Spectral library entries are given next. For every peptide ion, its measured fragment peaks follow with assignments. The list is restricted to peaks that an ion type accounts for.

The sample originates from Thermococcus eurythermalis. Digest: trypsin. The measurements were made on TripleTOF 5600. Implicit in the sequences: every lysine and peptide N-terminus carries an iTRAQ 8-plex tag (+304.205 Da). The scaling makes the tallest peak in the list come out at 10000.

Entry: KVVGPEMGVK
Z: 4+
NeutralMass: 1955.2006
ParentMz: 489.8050
MZ: [104.053, 284.125, 305.210, 418.795, 434.250, 451.315, 550.379, 607.407, 737.514, 738.434, 808.586, 836.585, 907.658, 935.652, 992.669, 1190.771, 1218.771, 1406.821]
intensity: [1270, 1962, 4920, 5349, 951, 10000, 2034, 2098, 8224, 713, 2449, 1280, 1287, 3974, 627, 2293, 2996, 1130]
assignment: ["imm. M", "int(GPE)", "tag ion", "b2++", "y5++", "y1+", "y2+", "y3+", "b1+", "y4+", "a2+", "b2+", "a3+", "b3+", "b4+", "a6+", "b6+", "b8+"]
P(correct): 99%

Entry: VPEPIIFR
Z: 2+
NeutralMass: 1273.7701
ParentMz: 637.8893
MZ: [175.117, 305.155, 322.188, 324.227, 376.283, 404.277, 418.244, 437.241, 550.327, 630.373, 645.409, 756.440, 774.457, 871.507]
intensity: [981, 229, 247, 355, 587, 4583, 357, 392, 265, 516, 2908, 370, 355, 10000]
assignment: ["y1+", "y2-NH3+", "y2+", "int(PII)", "a1+", "b1+", "y3-NH3+", "int(PEPI)", "int(PEPII)", "b3+", "y5+", "y6-H2O+", "y6+", "y7+"]
P(correct): 95%

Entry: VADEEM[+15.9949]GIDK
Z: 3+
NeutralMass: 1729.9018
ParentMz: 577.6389
MZ: [102.054, 305.212, 316.112, 404.279, 451.325, 475.311, 548.327, 549.317, 562.344, 566.343, 590.343, 679.420, 719.388, 736.445, 848.427, 988.487, 1052.496]
intensity: [1278, 4204, 786, 9766, 1909, 2766, 750, 829, 751, 9370, 10000, 1577, 4768, 1186, 6592, 1108, 1927]
assignment: ["imm. E", "tag ion", "int(ADE)", "b1+", "y1+", "b2+", "y2-H2O+", "y2-NH3+", "a3+", "y2+", "b3+", "y3+", "b4+", "y4+", "b5+", "b7-CH4SO+", "b7+"]
P(correct): 99%

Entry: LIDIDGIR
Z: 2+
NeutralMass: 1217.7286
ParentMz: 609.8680
MZ: [158.092, 175.118, 286.139, 305.210, 328.198, 345.225, 390.298, 418.295, 443.218, 460.245, 503.389, 531.377, 573.334, 646.411, 671.326, 688.365, 801.447, 874.512, 931.533, 1044.605, 1218.732]
intensity: [532, 1838, 432, 1405, 463, 7739, 823, 3318, 335, 626, 324, 747, 3516, 1998, 367, 1646, 2500, 1686, 611, 341, 10000]
assignment: ["y1-NH3+", "y1+", "int(IDG)", "tag ion", "y3-NH3+", "y3+", "a1+", "b1+", "y4-NH3+", "y4+", "a2+", "b2+", "y5+", "b3+", "y6-NH3+", "y6+", "y7+", "b5+", "b6+", "b7+", "precursor+"]
P(correct): 99%

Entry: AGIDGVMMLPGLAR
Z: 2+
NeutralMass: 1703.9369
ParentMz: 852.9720
MZ: [175.118, 348.257, 376.245, 496.294, 513.324, 518.357, 546.351, 626.396, 661.371, 718.399, 757.438, 789.475, 817.465, 888.467, 948.529, 1044.578, 1079.531, 1159.609, 1192.653, 1272.681, 1312.701, 1329.687, 1704.944]
intensity: [578, 187, 970, 768, 967, 282, 563, 309, 849, 362, 454, 483, 614, 293, 453, 1549, 172, 495, 626, 344, 162, 1091, 10000]
assignment: ["y1+", "a1+", "b1+", "y5-NH3+", "y5+", "a3+", "b3+", "y6+", "b4+", "b5+", "y7+", "a6+", "b6+", "y8+", "b7+", "y10+", "b8+", "y11+", "b9+", "y12+", "y13-NH3+", "y13+", "precursor+"]
P(correct): 99%